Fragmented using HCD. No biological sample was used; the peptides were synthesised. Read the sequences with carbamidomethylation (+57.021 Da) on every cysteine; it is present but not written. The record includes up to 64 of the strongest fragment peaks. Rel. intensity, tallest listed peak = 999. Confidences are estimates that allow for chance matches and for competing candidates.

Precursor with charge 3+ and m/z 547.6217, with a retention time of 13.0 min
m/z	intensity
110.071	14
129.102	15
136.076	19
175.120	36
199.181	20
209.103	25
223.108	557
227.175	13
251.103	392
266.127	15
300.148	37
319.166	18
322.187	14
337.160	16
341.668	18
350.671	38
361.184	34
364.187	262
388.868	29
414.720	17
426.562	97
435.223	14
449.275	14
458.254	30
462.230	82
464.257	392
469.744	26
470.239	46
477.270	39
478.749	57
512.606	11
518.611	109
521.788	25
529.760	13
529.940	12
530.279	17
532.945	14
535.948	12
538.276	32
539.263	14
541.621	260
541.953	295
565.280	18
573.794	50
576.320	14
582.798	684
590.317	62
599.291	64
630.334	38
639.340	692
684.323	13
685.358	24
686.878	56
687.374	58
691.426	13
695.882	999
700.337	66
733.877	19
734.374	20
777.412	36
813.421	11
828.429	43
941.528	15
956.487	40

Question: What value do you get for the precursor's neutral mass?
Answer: By the relation M = (m/z − 1.00728) × 3, M is 1639.843 Da.

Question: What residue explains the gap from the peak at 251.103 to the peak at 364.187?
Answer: The residue mass of leucine or isoleucine (L/I) is 113.084, which matches the gap of 113.084.

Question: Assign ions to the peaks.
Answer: {"y12^2": 695.882, "y11^2": 639.340, "y10^2": 582.798, "a2": 223.108, "b2": 251.103, "y12^3": 464.257, "prec-NH3^3": 541.953, "b3": 364.187, "prec-H2O^3": 541.621, "y13^3": 518.611, "y11^3": 426.562, "y4": 462.230, "y6": 700.337, "y5": 599.291, "b10^2": 590.317, "y12-NH3^2": 687.374, "y8^2": 478.749, "y12-H2O^2": 686.878, "y10-H2O^2": 573.794, "y8-NH3^2": 470.239, "y7": 828.429, "y8": 956.487, "b4": 477.270, "y6^2": 350.671, "y11-H2O^2": 630.334, "y5^2": 300.148, "y1": 175.120, "y13^2": 777.412, "y3": 361.184, "y9-H2O^2": 538.276, "y8-H2O^2": 469.744, "int(AH)": 209.103, "b9^2": 521.788, "b6": 685.358, "int(LI-CO)": 199.181, "b13^2 isotope": 734.374, "immonium Y": 136.076, "b13^2": 733.877, "y6-H2O^2": 341.668, "y7^2": 414.720, "int(AHQ)": 337.160, "int(HQ)": 266.127, "b8": 941.528, "immonium H": 110.071, "a4": 449.275, "int(IAH)": 322.187, "int(LI)": 227.175, "b7": 813.421}

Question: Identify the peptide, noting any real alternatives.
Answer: SYLIAHQKTHTGER
Probability correct: 0.99